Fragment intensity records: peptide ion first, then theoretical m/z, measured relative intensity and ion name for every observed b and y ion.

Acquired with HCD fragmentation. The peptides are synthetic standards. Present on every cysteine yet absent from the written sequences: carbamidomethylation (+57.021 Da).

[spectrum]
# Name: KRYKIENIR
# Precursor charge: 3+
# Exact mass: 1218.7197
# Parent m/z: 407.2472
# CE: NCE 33
#Peak m/z	Int.	label
175.119	68	y1
288.203	11	y2
345.227	6	b5^2
402.246	22	y3
448.267	10	b3
531.289	36	y4
546.320	100	y8^2
576.362	9	b4
644.373	12	y5
772.468	3	y6

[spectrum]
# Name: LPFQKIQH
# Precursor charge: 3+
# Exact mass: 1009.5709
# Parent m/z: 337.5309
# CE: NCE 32
#Peak m/z	Int.	label
156.077	100	y1
211.144	2	b2
263.161	1	y4^2
284.135	19	y2
327.190	2	y5^2
358.213	1	b3
397.219	22	y3
400.724	15	y6^2
449.251	8	y7^2
525.314	30	y4
614.366	5	b5
653.373	12	y5
800.441	18	y6

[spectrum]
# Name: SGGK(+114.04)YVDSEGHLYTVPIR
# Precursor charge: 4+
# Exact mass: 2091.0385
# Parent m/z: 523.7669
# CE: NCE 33
#Peak m/z	Int.	label
145.061	12	b2
175.119	21	y1
193.132	18	y3^2
202.082	5	b3
222.614	1	b4^2
288.203	8	y2
304.145	2	b5^2
353.680	1	b6^2
385.256	100	y3
444.220	14	b4
484.324	13	y4
499.793	14	y8^2
528.303	14	y9^2
585.372	33	y5
592.825	10	y10^2
602.288	4	b16^3
607.283	39	b5
616.271	7	b11^2
630.995	2	y15^3
636.341	36	y11^2
672.813	7	b12^2
693.854	76	y12^2
706.352	9	b6
743.388	15	y13^2
748.435	73	y6
754.344	4	b13^2
804.868	3	b14^2
821.379	3	b7
824.920	13	y14^2
861.519	45	y7
998.578	5	y8
1055.600	7	y9
1094.475	1	b10
1184.642	2	y10

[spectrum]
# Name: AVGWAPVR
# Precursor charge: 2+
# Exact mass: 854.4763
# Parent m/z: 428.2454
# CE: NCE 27
#Peak m/z	Int.	label
171.113	16	b2
175.119	2	y1
228.134	3	b3
314.682	2	y5^2
371.240	14	y3
414.214	1	b4
442.277	29	y4
628.357	10	y5
685.378	100	y6

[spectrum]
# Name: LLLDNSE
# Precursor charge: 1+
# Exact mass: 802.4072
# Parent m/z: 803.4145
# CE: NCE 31
#Peak m/z	Int.	label
227.175	100	b2
235.092	21	y2
340.259	11	b3
349.135	27	y3
455.286	16	b4
464.162	16	y4
577.246	13	y5

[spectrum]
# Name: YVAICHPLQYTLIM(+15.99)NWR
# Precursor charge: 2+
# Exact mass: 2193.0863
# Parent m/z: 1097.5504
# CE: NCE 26
#Peak m/z	Int.	label
334.176	27	b3
744.350	82	b6
794.409	27	y12^2
874.424	27	y13^2
930.966	27	y14^2
949.492	18	y7
966.485	27	y15^2
1082.545	18	b9
1112.556	18	y8
1450.751	100	y11
1587.810	18	y12

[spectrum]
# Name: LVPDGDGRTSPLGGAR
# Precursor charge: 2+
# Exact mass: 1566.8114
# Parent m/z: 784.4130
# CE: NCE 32
#Peak m/z	Int.	label
175.119	11	y1
213.160	5	b2
360.199	2	y4
486.273	73	y10^2
570.336	5	y6
572.297	100	y12^2
678.337	39	y14^2
758.416	7	y8

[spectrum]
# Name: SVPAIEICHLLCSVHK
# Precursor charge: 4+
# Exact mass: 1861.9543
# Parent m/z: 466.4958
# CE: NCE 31
#Peak m/z	Int.	label
147.113	29	y1
187.108	67	b2
284.172	44	y2
428.739	12	y7^2
465.901	9	y11^3
470.272	30	y4
497.269	29	y8^2
559.625	88	y14^3
577.284	34	y9^2
630.303	39	y5
633.826	51	y10^2
698.347	88	y11^2
743.387	47	y6
754.889	100	y12^2
790.402	43	b14^2
856.471	14	y7

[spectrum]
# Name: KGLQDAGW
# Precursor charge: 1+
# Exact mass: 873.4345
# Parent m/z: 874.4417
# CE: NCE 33
#Peak m/z	Int.	label
186.124	11	b2
205.097	28	y1
262.119	25	y2
299.208	28	b3
333.156	9	y3
427.266	45	b4
448.183	8	y4
542.293	100	b5
576.241	18	y5
613.330	59	b6
670.352	41	b7
689.325	6	y6
746.347	5	y7

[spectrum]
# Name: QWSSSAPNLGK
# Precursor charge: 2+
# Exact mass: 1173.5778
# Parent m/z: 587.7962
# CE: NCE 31
#Peak m/z	Int.	label
147.113	13	y1
204.134	34	y2
315.145	11	b2
317.218	15	y3
402.177	8	b3
431.261	6	y4
528.314	100	y5
599.351	36	y6
686.383	60	y7
773.415	39	y8
860.447	91	y9
1028.480	5	b10
1046.526	6	y10

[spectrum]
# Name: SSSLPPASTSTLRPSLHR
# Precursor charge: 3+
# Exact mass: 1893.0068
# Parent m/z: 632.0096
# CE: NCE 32
#Peak m/z	Int.	label
175.071	3	b2
175.119	5	y1
262.103	5	b3
609.347	2	y5
627.849	3	y11^2
663.368	4	y12^2
711.894	28	y13^2
760.421	100	y14^2
816.963	3	y15^2
860.479	5	y16^2

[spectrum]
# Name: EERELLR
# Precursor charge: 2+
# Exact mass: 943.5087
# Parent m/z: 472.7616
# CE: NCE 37
#Peak m/z	Int.	label
175.119	100	y1
259.092	4	b2
288.203	31	y2
343.719	38	y5^2
401.287	38	y3
408.240	69	y6^2
415.194	13	b3
530.330	50	y4
544.236	25	b4
657.320	37	b5
770.404	19	b6